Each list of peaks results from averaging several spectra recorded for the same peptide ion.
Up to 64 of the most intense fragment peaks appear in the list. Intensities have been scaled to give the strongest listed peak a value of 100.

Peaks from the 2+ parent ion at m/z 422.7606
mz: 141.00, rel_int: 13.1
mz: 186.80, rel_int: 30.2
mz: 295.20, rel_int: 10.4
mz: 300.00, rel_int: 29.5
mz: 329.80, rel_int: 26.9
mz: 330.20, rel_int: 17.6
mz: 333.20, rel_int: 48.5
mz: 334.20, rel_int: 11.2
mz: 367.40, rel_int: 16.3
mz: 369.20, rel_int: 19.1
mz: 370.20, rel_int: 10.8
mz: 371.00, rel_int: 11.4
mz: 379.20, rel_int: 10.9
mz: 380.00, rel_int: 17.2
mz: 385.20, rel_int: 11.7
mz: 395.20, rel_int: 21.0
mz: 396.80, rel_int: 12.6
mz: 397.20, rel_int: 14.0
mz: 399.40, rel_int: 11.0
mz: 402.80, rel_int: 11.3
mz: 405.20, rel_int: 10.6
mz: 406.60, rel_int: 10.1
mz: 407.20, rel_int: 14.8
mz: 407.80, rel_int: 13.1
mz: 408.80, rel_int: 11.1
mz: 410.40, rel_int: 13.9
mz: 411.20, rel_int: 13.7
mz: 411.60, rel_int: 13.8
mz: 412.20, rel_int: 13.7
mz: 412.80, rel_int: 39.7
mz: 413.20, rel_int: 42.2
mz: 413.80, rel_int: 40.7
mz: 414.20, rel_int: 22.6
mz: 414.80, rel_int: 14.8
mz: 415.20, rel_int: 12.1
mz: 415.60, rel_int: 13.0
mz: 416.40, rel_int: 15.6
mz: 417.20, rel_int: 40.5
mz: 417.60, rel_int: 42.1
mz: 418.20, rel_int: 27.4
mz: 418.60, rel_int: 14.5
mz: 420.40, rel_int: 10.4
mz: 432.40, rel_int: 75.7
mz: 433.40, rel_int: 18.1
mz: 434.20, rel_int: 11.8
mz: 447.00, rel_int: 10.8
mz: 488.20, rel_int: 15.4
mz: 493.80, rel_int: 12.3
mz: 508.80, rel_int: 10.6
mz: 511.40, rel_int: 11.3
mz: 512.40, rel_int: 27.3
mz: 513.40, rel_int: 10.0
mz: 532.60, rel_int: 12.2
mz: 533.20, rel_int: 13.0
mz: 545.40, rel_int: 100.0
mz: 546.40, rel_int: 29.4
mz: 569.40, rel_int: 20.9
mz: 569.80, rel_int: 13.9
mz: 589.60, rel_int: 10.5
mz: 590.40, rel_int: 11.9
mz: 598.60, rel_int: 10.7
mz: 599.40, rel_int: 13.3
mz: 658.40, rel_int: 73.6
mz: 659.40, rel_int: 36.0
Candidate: ADILVSVK
Probability correct: 0.98
Runners-up: nothing close
Calculated mass: 843.5066 Da
Share of listed intensity explained: 44%
Bonds covered: 5 of 7
Stretches of unproven order: A1-D2, V7-K8
Peak annotations:
186.80	b2
300.00	b3
333.20	y3
395.20	b4-18
413.20	b4
413.80	parent-18^2+
432.40	y4
433.40	y4 13C
512.40	b5
513.40	b5 13C
545.40	y5
546.40	y5 13C
599.40	b6
658.40	y6
659.40	y6 13C

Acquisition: In terms of species, the sample is from Danio rerio. Fragmented using CID. MS2 resolution: low (0.5 m/z tolerance).